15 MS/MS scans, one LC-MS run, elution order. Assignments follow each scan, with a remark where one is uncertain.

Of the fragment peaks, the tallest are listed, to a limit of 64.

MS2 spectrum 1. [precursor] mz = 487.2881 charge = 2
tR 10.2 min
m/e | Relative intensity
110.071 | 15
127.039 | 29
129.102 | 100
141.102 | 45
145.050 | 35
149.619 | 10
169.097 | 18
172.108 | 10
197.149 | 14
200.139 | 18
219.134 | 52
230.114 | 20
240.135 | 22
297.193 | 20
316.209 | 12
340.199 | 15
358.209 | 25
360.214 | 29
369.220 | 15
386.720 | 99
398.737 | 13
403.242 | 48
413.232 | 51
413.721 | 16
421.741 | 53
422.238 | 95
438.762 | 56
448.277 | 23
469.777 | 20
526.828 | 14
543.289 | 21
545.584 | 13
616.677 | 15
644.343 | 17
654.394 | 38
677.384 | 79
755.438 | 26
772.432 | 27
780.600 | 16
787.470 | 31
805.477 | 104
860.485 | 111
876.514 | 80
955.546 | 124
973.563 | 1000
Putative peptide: PAKTQKTSL [99%]
Explained peaks: 141.10 a2, 169.10 b2, 219.13 y2, 297.19 b3, 340.20 int KTQ-H2O, 358.21 int KTQ, 369.22 b7-H2O++, 403.24 y7++, 421.74 b8++, 438.76 y8++, 448.28 y4, 654.39 b6, 677.38 y6, 755.44 b7, 787.47 y7-H2O, 805.48 y7, 876.51 y8, 973.56 parent

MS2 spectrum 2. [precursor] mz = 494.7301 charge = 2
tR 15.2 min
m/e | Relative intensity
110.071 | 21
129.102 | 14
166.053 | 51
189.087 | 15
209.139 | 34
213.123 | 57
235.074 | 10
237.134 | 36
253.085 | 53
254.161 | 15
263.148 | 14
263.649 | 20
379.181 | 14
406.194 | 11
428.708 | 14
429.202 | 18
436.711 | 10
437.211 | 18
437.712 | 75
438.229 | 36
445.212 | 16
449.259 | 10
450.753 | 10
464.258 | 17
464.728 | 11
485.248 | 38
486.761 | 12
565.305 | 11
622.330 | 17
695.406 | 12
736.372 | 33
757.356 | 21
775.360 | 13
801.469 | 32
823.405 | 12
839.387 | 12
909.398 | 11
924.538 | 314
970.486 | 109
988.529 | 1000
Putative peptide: HVINTGNSM(+15.99) [90%]
Explained peaks: 110.07 imm. H, 166.05 y1, 189.09 y2-CH4SO, 209.14 a2, 235.07 y2-H2O, 237.13 b2, 253.09 y2, 464.26 b4, 565.31 b5, 622.33 b6, 736.37 b7, 823.41 b8

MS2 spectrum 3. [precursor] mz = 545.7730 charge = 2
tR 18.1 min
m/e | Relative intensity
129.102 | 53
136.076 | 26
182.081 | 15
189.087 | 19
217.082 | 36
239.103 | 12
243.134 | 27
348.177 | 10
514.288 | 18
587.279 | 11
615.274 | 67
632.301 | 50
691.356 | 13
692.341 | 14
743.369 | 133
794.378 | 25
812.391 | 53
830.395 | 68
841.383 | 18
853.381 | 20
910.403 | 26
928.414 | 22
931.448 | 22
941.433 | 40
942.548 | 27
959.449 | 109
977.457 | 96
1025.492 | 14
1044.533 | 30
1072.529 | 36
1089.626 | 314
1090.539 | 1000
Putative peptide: REEEAKSEL [99%]
Explained peaks: 243.13 y2-H2O, 348.18 y3, 587.28 a5, 615.27 b5, 743.37 b6, 812.39 b7-H2O, 830.40 b7, 931.45 a8, 941.43 b8-H2O, 959.45 b8, 1090.54 parent

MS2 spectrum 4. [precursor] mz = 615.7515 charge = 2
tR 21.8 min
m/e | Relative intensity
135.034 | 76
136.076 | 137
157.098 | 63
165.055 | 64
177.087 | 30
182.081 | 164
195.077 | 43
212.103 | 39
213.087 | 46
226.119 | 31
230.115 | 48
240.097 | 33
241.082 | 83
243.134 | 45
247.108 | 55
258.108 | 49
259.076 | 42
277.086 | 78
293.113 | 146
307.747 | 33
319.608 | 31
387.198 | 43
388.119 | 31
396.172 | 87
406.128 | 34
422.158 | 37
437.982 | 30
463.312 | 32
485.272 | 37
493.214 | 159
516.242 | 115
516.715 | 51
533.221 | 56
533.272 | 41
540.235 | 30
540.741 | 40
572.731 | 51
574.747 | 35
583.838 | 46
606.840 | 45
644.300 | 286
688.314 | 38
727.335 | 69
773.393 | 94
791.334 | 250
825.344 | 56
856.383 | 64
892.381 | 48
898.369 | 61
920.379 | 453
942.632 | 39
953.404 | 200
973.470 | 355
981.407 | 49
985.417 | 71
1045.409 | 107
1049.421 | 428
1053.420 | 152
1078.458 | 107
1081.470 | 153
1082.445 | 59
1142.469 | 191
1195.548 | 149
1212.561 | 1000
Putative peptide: RTEEQM(+15.99)EEY [99%]
Explained peaks: 136.08 imm. Y, 182.08 y1, 293.11 y2-H2O, 387.20 b3, 388.12 int M(+15.99)EE-H2O, 396.17 b6++, 406.13 int M(+15.99)EE, 422.16 y3-H2O, 516.24 b4, 644.30 b5, 727.34 b6-CH4SO, 791.33 b6, 856.38 b7-CH4SO, 892.38 a7, 920.38 b7, 985.42 b8-CH4SO, 1049.42 b8

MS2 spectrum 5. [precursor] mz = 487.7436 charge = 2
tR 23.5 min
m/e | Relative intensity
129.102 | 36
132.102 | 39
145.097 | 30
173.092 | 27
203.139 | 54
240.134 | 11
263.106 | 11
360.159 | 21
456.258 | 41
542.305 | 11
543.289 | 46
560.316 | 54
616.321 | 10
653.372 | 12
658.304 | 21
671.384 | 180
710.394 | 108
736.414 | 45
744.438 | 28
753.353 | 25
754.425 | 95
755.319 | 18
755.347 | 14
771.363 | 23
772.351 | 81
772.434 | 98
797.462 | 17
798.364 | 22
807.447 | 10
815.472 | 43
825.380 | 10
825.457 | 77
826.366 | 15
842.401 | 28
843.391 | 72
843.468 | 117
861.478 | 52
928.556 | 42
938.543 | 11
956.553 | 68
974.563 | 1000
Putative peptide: SPKESENAL [90%]
Explained peaks: 132.10 y1, 203.14 y2, 658.30 b6, 755.32 b7-NH3, 772.35 b7, 825.38 b8-H2O, 826.37 b8-NH3, 843.39 b8
Likely also present: REAVSKTAL (2+), giving 456.26 b4, 543.29 b5, 671.38 b6, 772.43 b7, 843.47 b8

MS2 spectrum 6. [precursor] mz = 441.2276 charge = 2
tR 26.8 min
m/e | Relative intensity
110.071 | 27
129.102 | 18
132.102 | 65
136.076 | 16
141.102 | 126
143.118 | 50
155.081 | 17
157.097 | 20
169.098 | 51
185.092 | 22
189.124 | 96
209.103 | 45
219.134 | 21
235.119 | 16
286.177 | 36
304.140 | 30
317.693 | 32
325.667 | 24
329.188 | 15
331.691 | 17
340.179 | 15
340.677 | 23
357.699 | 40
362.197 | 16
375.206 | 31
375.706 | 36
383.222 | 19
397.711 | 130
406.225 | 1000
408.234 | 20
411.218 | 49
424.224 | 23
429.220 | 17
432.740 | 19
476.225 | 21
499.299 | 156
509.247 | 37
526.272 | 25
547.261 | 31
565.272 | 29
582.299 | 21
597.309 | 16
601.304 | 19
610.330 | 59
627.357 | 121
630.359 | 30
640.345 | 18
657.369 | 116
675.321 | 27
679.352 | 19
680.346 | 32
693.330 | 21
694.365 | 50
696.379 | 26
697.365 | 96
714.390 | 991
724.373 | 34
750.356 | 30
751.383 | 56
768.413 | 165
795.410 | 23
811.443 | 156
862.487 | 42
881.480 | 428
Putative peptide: SPHATAQGL [90%]
Explained peaks: 110.07 imm. H, 132.10 y1, 157.10 a2, 185.09 b2, 189.12 y2, 304.14 b3-H2O, 340.18 y7-H2O++, 397.71 y8++, 476.23 b5-H2O, 547.26 b6-H2O, 565.27 b6, 675.32 b7-H2O, 679.35 y7-H2O, 693.33 b7, 697.37 y7, 750.36 b8
Likely also present: APSQGRPGL (2+), giving 169.10 b2, 286.18 y3, 499.30 y5, 597.31 b6, 627.36 y6, 694.37 b7, 714.39 y7, 751.38 b8, 811.44 y8

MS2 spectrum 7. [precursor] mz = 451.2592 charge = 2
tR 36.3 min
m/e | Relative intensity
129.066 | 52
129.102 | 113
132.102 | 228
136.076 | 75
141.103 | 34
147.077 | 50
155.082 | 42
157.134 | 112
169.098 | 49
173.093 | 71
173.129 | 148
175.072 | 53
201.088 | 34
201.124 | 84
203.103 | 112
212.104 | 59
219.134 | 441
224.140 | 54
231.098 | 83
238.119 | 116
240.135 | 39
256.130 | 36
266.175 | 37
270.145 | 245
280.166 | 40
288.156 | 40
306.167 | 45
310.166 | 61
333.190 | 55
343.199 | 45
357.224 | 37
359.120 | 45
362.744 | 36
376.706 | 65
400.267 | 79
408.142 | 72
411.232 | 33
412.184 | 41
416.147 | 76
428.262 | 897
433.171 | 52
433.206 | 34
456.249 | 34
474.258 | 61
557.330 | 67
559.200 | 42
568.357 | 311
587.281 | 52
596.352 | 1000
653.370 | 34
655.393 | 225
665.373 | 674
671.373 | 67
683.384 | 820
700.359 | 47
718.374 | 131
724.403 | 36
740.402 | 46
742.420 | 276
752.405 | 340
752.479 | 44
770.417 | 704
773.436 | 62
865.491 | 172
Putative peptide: RTVAPASSL [99%]
Explained peaks: 132.10 y1, 141.10 int AP-CO, 147.08 int SS-CO, 169.10 int AP, 175.07 int SS, 201.12 y2-H2O, 219.13 y2, 238.12 int PAS-H2O, 240.14 int APA, 256.13 int PAS, 288.16 y3-H2O, 306.17 y3, 333.19 b7-H2O++, 357.22 b3, 376.71 b8-H2O++, 400.27 a4, 411.23 b4-NH3, 428.26 b4, 456.25 y5-H2O, 474.26 y5, 568.36 a6, 596.35 b6, 655.39 a7, 665.37 b7-H2O, 683.38 b7, 742.42 a8, 752.41 b8-H2O, 770.42 b8

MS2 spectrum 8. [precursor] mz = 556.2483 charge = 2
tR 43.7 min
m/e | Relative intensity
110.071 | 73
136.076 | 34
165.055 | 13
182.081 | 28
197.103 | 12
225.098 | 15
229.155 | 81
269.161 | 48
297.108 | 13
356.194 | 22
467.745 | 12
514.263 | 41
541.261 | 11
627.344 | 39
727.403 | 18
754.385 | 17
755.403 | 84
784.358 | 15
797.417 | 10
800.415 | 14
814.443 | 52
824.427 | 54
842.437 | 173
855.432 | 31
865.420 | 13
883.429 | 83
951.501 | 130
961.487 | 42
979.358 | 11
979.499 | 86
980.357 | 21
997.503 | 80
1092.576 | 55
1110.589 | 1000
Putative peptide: QTESIQQDY [90%]
Explained peaks: 136.08 imm. Y, 182.08 y1, 297.11 y2, 541.26 b5-H2O
Likely also present: REVEIQSHL (2+), giving 269.16 y2, 356.19 y3, 514.26 b4, 627.34 b5, 755.40 b6, 842.44 b7, 979.50 b8

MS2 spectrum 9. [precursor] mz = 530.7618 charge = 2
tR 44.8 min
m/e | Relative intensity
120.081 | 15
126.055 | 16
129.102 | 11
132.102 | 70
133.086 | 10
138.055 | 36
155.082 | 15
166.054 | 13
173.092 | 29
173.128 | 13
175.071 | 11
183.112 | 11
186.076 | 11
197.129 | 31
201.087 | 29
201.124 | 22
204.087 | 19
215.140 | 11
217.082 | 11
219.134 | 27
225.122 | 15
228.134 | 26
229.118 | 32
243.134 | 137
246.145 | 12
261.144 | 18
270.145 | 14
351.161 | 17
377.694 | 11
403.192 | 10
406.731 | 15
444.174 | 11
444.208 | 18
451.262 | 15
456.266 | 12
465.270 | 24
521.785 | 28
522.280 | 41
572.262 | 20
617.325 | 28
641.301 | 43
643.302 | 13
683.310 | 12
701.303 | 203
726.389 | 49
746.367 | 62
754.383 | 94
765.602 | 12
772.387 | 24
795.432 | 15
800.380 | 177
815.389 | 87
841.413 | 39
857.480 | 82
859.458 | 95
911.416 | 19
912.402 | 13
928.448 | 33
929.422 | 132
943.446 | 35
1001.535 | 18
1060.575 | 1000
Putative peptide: KEDAQEVEL [99%]
Explained peaks: 132.10 y1, 243.13 y2-H2O, 261.14 y2, 351.16 b6++, 444.17 int EDAQ, 444.21 b4, 572.26 b5, 683.31 b6-H2O, 701.30 b6, 772.39 a7, 800.38 b7, 911.42 b8-H2O, 912.40 b8-NH3, 929.42 b8

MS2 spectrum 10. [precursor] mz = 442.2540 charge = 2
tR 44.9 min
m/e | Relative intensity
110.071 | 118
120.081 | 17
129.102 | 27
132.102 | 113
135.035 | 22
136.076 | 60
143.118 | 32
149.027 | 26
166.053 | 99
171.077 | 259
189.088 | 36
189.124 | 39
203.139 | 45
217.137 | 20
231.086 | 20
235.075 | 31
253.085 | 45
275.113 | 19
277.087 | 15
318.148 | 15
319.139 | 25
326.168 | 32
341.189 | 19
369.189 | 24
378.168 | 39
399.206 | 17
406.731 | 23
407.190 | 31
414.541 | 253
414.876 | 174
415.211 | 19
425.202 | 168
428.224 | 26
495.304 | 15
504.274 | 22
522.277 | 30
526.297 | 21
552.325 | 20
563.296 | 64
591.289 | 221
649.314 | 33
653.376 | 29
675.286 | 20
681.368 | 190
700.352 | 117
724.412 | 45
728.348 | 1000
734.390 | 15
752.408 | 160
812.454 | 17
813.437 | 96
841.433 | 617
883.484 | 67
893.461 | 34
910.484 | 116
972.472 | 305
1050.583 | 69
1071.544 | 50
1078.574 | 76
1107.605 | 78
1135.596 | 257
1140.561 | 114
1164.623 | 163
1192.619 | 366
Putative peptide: APRGLGEAL [60%]; RPLGAGEAL [20%]
More than one sequence is compatible with the scan.
Explained peaks for the first candidate: 132.10 y1, 203.14 y2, 341.19 b7++, 406.73 y8++, 495.30 b5, 552.33 b6, 653.38 a7, 681.37 b7, 724.41 a8, 734.39 b8-H2O, 752.41 b8, 812.45 y8
Likely also present: RPSSYHIMVSM(+15.99) (3+), giving 166.05 y1, 253.09 y2, 428.22 b4, 591.29 b5, 728.35 b6, 841.43 b7, 972.47 b8, 1071.54 b9

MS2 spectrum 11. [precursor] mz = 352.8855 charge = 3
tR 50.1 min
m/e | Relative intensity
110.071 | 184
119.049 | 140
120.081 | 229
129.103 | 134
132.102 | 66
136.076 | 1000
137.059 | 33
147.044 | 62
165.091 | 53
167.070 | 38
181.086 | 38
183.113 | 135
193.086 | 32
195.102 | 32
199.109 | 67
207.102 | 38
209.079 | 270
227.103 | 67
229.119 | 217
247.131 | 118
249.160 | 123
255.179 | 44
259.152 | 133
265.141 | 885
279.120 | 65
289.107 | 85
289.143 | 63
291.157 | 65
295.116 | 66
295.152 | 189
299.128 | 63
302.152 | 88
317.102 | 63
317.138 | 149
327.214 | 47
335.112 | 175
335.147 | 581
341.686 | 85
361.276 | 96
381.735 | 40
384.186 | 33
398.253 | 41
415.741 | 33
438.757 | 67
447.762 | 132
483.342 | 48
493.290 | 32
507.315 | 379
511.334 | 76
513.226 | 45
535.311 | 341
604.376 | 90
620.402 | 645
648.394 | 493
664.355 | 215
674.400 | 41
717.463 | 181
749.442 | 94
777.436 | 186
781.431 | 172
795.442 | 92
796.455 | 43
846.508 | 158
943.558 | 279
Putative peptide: IPEIKRTSL [90%]
Explained peaks: 132.10 y1, 604.38 y5, 717.46 y6, 846.51 y7, 943.56 y8

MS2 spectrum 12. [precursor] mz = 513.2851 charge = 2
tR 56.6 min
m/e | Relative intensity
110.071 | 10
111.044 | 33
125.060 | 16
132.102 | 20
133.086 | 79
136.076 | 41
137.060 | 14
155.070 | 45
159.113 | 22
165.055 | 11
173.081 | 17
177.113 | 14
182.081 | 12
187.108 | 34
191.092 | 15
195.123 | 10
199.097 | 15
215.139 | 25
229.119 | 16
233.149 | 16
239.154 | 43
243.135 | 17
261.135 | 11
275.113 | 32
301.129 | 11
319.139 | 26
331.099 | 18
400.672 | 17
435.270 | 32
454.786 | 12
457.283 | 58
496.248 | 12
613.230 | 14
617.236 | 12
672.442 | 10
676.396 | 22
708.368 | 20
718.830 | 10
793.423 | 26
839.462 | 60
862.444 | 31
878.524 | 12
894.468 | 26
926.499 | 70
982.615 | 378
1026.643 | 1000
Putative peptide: VSYTRSVTL [90%]
Explained peaks: 132.10 y1, 136.08 imm. Y, 159.11 a2, 187.11 b2, 215.14 y2-H2O, 233.15 y2, 676.40 y6, 793.42 b7, 839.46 y7, 894.47 b8, 926.50 y8

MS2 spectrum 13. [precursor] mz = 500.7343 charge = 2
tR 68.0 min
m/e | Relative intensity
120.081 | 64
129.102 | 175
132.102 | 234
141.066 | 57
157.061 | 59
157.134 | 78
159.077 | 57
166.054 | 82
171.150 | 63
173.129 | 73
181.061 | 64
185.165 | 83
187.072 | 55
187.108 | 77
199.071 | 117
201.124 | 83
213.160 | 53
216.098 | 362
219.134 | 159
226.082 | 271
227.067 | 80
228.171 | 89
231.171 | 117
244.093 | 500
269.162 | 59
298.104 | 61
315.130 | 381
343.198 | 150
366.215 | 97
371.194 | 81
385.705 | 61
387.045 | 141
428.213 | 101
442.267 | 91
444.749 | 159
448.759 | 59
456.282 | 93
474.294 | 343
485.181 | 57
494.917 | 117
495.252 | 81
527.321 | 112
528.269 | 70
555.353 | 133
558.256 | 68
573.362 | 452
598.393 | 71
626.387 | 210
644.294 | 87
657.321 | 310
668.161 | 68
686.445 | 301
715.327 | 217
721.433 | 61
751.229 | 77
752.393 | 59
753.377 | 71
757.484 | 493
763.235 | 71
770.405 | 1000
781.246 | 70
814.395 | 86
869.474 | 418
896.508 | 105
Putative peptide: GEVAM(+15.99)MPHL [50%]; GEVAMM(+15.99)PHL [40%]
The fragments leave the site open.
Explained peaks for the first candidate: 132.10 y1, 159.08 a2, 187.07 b2, 269.16 y2, 366.22 y3, 644.29 y5, 715.33 y6, 814.40 y7
Likely also present: NEAIVKDVL (2+), giving 231.17 y2, 244.09 b2, 315.13 b3, 428.21 b4, 474.29 y4, 573.36 y5, 686.45 y6, 757.48 y7, 770.41 b7, 869.47 b8

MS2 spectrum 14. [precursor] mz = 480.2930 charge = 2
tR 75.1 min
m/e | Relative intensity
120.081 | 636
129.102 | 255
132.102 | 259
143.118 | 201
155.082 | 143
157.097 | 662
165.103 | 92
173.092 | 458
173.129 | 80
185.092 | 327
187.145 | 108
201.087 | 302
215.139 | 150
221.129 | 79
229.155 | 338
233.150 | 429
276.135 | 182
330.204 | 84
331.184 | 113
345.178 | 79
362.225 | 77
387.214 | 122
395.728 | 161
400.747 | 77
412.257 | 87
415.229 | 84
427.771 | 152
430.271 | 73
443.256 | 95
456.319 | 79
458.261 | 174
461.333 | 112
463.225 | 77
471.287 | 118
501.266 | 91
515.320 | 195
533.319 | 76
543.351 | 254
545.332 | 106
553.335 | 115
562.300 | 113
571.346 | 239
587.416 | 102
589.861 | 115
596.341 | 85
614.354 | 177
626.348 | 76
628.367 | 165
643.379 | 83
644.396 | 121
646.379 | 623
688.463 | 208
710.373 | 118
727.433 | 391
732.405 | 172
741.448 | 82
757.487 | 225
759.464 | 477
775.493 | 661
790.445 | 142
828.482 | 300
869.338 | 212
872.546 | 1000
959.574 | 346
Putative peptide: SPSTKLLTL [99%]
Explained peaks: 132.10 y1, 157.10 a2, 185.09 b2, 215.14 y2-H2O, 233.15 y2, 427.77 y8-H2O++, 456.32 int TKLL, 471.29 parent-H2O++, 501.27 b5, 587.42 y5, 596.34 b6-H2O, 614.35 b6, 688.46 y6, 727.43 b7, 757.49 y7-H2O, 775.49 y7, 828.48 b8, 872.55 y8, 959.57 parent

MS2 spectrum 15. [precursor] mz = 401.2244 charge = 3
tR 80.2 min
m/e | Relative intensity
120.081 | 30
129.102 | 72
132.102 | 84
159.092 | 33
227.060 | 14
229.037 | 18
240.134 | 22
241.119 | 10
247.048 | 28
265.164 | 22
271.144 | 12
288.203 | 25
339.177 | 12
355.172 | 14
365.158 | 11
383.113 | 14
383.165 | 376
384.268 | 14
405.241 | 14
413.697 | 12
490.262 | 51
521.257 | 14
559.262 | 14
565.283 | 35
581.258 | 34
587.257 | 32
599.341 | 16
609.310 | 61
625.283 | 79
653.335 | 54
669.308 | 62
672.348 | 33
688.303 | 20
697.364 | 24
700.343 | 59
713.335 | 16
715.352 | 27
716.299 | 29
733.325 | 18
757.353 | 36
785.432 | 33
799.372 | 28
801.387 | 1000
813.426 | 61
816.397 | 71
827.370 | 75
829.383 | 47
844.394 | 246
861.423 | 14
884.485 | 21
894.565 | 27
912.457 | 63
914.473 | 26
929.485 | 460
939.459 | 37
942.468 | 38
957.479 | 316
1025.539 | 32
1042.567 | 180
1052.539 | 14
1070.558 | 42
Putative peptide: KEWDREILL [99%]
Explained peaks: 132.10 y1, 159.09 imm. W, 240.13 b2-H2O, 241.12 b2-NH3, 413.70 b6-H2O++, 587.26 int EWDR, 715.35 b5, 816.40 a6, 827.37 b6-NH3, 844.39 b6, 929.49 a7, 957.48 b7, 1042.57 a8, 1070.56 b8

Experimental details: In terms of species, the sample is from Homo sapiens. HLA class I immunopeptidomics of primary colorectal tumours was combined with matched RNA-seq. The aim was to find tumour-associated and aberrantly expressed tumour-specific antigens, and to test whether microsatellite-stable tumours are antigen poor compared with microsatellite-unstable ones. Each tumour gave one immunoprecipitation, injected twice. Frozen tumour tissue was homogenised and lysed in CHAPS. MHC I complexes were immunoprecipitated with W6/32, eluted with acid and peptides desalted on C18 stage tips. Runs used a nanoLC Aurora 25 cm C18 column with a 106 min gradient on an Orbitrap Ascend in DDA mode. Conditions of this sample: material: primary tumor tissue (colon); clinical group: colorectal adenocarcinoma; extract: HLA class I peptides (W6/32 immunoprecipitation). No digest: the peptides were measured without adding a protease. For these measurements the instrument was Orbitrap Ascend.